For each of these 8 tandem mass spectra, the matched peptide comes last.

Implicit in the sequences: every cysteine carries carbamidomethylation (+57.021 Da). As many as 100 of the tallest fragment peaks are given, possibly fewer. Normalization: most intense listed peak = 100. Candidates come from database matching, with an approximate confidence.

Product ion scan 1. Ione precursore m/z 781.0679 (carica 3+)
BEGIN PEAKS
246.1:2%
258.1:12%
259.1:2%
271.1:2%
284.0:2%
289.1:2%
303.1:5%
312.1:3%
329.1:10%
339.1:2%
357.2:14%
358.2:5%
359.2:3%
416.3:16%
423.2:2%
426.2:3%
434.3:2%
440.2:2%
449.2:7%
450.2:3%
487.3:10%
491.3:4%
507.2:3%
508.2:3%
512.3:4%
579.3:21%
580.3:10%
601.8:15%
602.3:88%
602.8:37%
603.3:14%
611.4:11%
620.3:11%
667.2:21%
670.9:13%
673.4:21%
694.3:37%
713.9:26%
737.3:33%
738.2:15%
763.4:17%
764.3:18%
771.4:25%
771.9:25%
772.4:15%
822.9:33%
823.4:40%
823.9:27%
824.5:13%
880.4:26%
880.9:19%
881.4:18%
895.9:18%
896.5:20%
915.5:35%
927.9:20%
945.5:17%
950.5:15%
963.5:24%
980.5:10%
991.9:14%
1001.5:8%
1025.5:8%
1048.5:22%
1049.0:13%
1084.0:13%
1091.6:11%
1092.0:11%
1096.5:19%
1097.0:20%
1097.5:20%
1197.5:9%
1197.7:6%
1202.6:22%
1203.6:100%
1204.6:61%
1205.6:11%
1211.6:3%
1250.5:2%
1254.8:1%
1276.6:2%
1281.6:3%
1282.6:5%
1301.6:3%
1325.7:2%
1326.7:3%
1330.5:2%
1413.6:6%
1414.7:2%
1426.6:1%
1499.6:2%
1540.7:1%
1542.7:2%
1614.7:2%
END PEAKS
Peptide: AVTEESRAAPNLTAEQWAGLAR - 0.99
Explained intensity: 19%
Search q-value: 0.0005
Precursor neutral mass: 2340.182 Da
What each peak is:
| m/z | ion |
|---|---|
| 246.1 | y2 |
| 416.3 | y4 |
| 487.3 | y5 |
| 512.3 | b5-H2O |
| 611.4 | b12-H2O(2+) |
| 620.3 | b12(2+) |
| 670.9 | b13(2+) |
| 673.4 | y6 |
| 713.9 | y13(2+) |
| 915.5 | b9 |
| 927.9 | b17(2+) |
| 963.5 | b18(2+) |
| 991.9 | b19(2+) |
| 1001.5 | y9 |
| 1048.5 | b20(2+) |
| 1084.0 | b21(2+) |
| 1197.7 | y11-H2O |
| 1426.6 | y13 |
| 1540.7 | b15 |

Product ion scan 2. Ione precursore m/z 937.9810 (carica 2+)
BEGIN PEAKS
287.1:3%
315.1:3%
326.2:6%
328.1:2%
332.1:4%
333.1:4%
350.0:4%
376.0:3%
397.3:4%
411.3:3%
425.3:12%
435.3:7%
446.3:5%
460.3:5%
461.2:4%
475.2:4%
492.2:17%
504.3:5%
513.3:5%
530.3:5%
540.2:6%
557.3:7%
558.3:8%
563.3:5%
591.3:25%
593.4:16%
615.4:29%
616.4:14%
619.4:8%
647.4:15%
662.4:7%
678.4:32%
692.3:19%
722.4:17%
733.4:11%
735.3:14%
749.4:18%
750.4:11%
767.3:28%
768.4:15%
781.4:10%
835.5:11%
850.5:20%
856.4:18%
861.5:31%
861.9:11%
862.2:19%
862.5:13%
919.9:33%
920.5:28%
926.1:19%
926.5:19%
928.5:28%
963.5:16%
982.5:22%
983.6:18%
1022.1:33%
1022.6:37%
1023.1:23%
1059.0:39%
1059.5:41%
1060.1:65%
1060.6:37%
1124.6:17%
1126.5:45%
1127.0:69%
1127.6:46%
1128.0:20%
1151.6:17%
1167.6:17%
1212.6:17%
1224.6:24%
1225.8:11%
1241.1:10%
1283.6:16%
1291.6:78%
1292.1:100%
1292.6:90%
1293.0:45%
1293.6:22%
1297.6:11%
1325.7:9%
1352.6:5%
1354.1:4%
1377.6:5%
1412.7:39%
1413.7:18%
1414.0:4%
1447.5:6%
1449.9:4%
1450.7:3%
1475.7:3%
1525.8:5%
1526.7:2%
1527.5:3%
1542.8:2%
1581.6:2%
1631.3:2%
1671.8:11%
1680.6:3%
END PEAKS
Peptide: VSYISTGGGAFLEFLEGK - 0.90
Explained intensity: 15%
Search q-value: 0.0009
Precursor neutral mass: 1873.947 Da
What each peak is:
| m/z | ion |
|---|---|
| 315.1 | y3-H2O |
| 332.1 | b3-H2O |
| 350.0 | b3 |
| 435.3 | a4 |
| 446.3 | y4 |
| 593.4 | y5 |
| 722.4 | y6 |
| 835.5 | y7 |
| 982.5 | y8 |
| 1022.6 | b11-H2O |
| 1167.6 | y11 |
| 1224.6 | y12 |
| 1225.8 | y12 M+1 |
| 1325.7 | y13 |
| 1412.7 | y14 |
| 1413.7 | y14 M+1 |
| 1525.8 | y15 |
| 1526.7 | y15 M+1 |
| 1542.8 | b15 |
| 1671.8 | b16 |

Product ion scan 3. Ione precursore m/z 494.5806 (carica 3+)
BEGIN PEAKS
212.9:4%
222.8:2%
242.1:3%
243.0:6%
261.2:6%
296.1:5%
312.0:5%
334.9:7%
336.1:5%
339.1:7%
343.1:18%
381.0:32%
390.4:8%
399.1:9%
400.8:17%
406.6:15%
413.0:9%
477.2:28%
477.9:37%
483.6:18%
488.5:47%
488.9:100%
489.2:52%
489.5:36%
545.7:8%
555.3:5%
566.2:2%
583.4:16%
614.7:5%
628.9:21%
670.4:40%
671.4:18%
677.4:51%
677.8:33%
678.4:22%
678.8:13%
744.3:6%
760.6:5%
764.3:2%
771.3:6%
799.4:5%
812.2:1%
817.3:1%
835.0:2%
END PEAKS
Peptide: KPMAGNNVSHANNK - 0.90
Explained intensity: 39%
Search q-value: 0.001
Precursor neutral mass: 1480.720 Da
What each peak is:
| m/z | ion |
|---|---|
| 261.2 | y2 |
| 339.1 | b3-H2O |
| 406.6 | b8(2+) |
| 488.9 | prec-H2O(3+) |
| 545.7 | b11-NH3(2+) or b11-H2O(2+) |
| 566.2 | y5-NH3 |
| 583.4 | y5 |
| 628.9 | y12(2+) |
| 670.4 | y6 |
| 671.4 | y6 M+1 |
| 677.4 | y13(2+) |
| 812.2 | b8 |

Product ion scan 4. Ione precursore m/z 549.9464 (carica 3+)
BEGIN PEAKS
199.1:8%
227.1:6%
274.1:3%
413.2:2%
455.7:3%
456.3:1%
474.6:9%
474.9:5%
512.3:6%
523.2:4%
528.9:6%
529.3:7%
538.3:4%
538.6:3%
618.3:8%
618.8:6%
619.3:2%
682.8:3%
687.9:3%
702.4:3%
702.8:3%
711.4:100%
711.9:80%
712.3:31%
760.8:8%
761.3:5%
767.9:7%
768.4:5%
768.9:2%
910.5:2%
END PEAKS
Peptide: LLGEMGHPVSHSEVR - 0.90
Explained intensity: 46%
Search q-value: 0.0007
Precursor neutral mass: 1646.817 Da
What each peak is:
| m/z | ion |
|---|---|
| 199.1 | a2 |
| 227.1 | b2 |
| 274.1 | y2 |
| 413.2 | b4 |
| 474.6 | y13(3+) |
| 618.3 | y11(2+) |
| 682.8 | y12(2+) |
| 687.9 | b13(2+) |
| 702.4 | y13-H2O(2+) |
| 711.4 | y13(2+) |
| 767.9 | y14(2+) |
| 910.5 | y8 |

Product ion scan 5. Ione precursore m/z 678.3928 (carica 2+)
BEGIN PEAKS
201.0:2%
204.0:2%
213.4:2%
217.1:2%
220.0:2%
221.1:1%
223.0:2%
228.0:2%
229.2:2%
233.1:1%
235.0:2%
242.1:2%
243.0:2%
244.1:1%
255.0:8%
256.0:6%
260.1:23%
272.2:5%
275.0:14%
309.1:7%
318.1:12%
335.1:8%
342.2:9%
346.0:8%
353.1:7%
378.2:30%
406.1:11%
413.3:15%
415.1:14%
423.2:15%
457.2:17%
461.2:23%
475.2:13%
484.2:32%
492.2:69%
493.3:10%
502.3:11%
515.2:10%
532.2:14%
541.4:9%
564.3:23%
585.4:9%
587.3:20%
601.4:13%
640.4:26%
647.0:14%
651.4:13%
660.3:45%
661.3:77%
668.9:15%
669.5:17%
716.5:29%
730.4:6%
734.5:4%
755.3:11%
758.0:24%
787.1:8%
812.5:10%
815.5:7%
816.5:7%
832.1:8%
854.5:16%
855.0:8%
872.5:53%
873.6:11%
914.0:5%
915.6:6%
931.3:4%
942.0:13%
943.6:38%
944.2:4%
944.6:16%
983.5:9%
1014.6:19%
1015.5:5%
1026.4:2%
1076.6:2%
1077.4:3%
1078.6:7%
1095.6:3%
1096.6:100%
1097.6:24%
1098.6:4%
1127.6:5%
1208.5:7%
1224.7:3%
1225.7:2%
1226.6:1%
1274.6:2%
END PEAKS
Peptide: LDLAAGVDVEIKL - 0.99
Explained intensity: 43%
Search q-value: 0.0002
Precursor neutral mass: 1354.771 Da
What each peak is:
| m/z | ion |
|---|---|
| 229.2 | b2 |
| 260.1 | y2 |
| 342.2 | b3 |
| 413.3 | b4 |
| 484.2 | b5 |
| 502.3 | y4 |
| 541.4 | b6 |
| 564.3 | y11(2+) |
| 601.4 | y5 |
| 640.4 | b7 |
| 669.5 | prec-H2O(2+) |
| 716.5 | y6 |
| 755.3 | b8 |
| 815.5 | y7 |
| 854.5 | b9 |
| 872.5 | y8 |
| 873.6 | y8 M+1 |
| 943.6 | y9 |
| 983.5 | b10 |
| 1014.6 | y10 |
| 1015.5 | y10 M+1 |
| 1078.6 | b11-H2O |
| 1096.6 | b11 |
| 1097.6 | b11 M+1 |
| 1127.6 | y11 |

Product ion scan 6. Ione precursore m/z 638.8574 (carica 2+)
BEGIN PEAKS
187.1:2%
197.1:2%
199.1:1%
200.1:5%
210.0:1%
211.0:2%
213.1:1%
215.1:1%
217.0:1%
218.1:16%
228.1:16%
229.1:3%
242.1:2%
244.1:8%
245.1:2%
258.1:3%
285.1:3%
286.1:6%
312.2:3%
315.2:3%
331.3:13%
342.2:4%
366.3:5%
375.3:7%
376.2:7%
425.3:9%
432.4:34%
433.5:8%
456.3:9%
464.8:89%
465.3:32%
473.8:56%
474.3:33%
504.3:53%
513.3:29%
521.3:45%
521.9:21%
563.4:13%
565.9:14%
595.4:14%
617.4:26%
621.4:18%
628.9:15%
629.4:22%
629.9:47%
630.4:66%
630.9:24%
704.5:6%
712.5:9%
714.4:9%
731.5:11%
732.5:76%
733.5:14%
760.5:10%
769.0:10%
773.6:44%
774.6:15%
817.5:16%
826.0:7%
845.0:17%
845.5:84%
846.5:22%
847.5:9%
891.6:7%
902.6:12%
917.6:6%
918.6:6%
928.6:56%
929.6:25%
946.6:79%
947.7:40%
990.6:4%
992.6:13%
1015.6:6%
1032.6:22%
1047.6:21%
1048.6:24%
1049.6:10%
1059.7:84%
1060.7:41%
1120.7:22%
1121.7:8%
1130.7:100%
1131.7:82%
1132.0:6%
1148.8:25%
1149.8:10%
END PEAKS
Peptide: RFAEPMITLAK - 0.98
Explained intensity: 57%
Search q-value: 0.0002
Precursor neutral mass: 1275.700 Da
What each peak is:
| m/z | ion |
|---|---|
| 218.1 | y2 |
| 286.1 | b2-H2O |
| 331.3 | y3 |
| 375.3 | b3 |
| 432.4 | y4 |
| 433.5 | y4 M+1 |
| 473.8 | b8(2+) |
| 504.3 | b4 |
| 565.9 | b10(2+) |
| 629.9 | prec-H2O(2+) |
| 704.5 | a6 |
| 714.4 | b6-H2O |
| 732.5 | b6 |
| 733.5 | b6 M+1 |
| 773.6 | y7 |
| 774.6 | y7 M+1 |
| 817.5 | a7 |
| 845.5 | b7 |
| 846.5 | b7 M+1 |
| 902.6 | y8 |
| 918.6 | a8 |
| 928.6 | b8-H2O |
| 946.6 | b8 |
| 947.7 | b8 M+1 |
| 1059.7 | b9 |
| 1060.7 | b9 M+1 |
| 1120.7 | y10 |
| 1121.7 | y10 M+1 |
| 1130.7 | b10 |
| 1131.7 | b10 M+1 |

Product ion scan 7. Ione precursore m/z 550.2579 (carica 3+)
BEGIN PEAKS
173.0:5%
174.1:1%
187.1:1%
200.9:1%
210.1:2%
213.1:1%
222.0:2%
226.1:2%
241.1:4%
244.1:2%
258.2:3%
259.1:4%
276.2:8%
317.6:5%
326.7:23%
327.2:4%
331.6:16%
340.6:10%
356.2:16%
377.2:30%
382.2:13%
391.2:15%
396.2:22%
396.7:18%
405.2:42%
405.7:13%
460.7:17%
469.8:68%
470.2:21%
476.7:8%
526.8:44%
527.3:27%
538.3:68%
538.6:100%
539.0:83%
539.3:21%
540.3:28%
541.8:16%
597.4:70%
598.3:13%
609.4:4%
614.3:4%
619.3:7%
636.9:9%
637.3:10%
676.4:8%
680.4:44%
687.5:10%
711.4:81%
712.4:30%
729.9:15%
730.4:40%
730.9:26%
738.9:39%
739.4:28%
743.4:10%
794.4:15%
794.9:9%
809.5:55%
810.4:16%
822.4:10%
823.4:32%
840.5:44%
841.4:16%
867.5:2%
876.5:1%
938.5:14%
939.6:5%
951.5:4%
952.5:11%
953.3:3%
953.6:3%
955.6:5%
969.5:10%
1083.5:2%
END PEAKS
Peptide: ATAHWLEENGYTEK - 0.99
Explained intensity: 52%
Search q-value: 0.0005
Precursor neutral mass: 1647.752 Da
What each peak is:
| m/z | ion |
|---|---|
| 173.0 | b2 |
| 258.2 | y2-H2O |
| 276.2 | y2 |
| 356.2 | y6(2+) |
| 377.2 | y3 |
| 405.2 | b7(2+) |
| 469.8 | b8(2+) |
| 526.8 | b9(2+) or y13(3+) |
| 540.3 | y4 |
| 541.8 | y9(2+) |
| 597.4 | y5 |
| 598.3 | y5 M+1 |
| 636.9 | b11(2+) |
| 680.4 | b6 |
| 687.5 | b12(2+) |
| 711.4 | y6 |
| 712.4 | y6 M+1 |
| 729.9 | y12-H2O(2+) |
| 738.9 | y12(2+) |
| 809.5 | b7 |
| 810.4 | b7 M+1 |
| 822.4 | y7-H2O |
| 840.5 | y7 |
| 841.4 | y7 M+1 |
| 938.5 | b8 |
| 939.6 | b8 M+1 |
| 951.5 | y8-H2O |
| 952.5 | y8-NH3 |
| 969.5 | y8 |

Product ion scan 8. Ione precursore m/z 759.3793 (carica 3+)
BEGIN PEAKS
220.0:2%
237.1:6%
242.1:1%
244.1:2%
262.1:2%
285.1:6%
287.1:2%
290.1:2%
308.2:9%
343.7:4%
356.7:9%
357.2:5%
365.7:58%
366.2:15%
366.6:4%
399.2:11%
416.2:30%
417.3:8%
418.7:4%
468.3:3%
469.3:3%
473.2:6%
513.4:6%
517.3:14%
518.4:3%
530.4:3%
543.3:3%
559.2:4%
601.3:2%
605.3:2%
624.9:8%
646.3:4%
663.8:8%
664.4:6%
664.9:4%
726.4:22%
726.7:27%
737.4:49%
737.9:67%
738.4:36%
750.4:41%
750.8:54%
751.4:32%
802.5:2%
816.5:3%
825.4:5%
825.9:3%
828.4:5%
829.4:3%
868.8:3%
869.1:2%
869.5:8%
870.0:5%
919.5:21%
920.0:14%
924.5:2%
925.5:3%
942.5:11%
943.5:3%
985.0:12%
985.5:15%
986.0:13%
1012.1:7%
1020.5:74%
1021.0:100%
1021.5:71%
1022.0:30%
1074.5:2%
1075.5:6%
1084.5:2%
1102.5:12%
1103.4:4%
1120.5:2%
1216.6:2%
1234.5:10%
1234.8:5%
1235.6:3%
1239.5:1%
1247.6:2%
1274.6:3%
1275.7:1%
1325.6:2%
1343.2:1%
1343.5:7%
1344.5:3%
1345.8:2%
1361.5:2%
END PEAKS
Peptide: VHAMTSLSGSVMTGTGMDRLPK - 0.90
Explained intensity: 20%
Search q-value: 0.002
Precursor neutral mass: 2275.116 Da
What each peak is:
| m/z | ion |
|---|---|
| 237.1 | b2 |
| 244.1 | y2 |
| 308.2 | b3 |
| 357.2 | y3 |
| 513.4 | y4 |
| 601.3 | b12(2+) |
| 726.7 | y21(3+) |
| 750.4 | b16-H2O(2+) |
| 869.1 | y17(2+) |
| 919.5 | y18(2+) |
| 985.0 | y19(2+) |
| 1020.5 | y20(2+) |
| 1075.5 | y10 |

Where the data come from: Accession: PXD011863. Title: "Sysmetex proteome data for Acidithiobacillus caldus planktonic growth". Biological source: Acidithiobacillus caldus. Part of a biomining project studying planktonic and mineral-attached (biofilm) cells of acidophilic bacteria during chalcopyrite bioleaching, alone or in combinations and inoculation orders. This dataset holds proteomes of planktonic Acidithiobacillus caldus cells. The proteins underwent trypsin digestion. The instrument used was LTQ Orbitrap Elite. Low-resolution MS/MS; allow 0.5 m/z on fragment masses.